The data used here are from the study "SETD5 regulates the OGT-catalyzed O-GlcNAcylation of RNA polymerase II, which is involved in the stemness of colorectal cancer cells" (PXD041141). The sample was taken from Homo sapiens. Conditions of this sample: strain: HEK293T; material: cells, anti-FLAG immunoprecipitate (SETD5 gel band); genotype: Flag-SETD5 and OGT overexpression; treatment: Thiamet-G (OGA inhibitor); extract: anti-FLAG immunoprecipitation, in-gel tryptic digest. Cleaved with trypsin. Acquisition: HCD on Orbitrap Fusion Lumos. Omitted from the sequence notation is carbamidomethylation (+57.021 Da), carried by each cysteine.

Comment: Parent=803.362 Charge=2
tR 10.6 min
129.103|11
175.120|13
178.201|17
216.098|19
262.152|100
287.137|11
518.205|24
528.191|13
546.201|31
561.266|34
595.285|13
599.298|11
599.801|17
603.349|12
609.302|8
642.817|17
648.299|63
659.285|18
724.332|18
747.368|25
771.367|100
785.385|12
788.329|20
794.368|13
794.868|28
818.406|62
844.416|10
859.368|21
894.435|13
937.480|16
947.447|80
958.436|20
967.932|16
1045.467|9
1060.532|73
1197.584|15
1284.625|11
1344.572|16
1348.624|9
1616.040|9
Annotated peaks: prec-CH4SO 2+ = 771.37; y2 = 262.15; y9 = 947.45; y10 = 1060.53; y6 = 648.30; y8 = 818.41; y5 = 561.27; b5 = 546.20; y7 = 747.37; a5 = 518.21; b8 = 859.37; b7 = 788.33; b9 = 958.44; b6 = 659.29; b7-CH4SO = 724.33; y12 2+ = 642.82; b13 = 1344.57; y11 = 1197.58; y1 = 175.12; b5-H2O = 528.19; prec-H2O 2+ = 794.37; b6-CH4SO = 595.29; b9-CH4SO = 894.44; y12 = 1284.63; y11 2+ = 599.30; b10 = 1045.47
Candidates, best first:
* SSM(+15.99)SHLEAVSPSDSR 0.99
Modified residues: oxidation on M3
Chemical formula: C63H104N20O27S
Monoisotopic mass: 1604.7100 Da
Protein match: Histone-lysine N-methyltransferase SETD5 (SETD5, Q9C0A6)
Location: 1135-1149
Precursor neutral mass: 1604.709 Da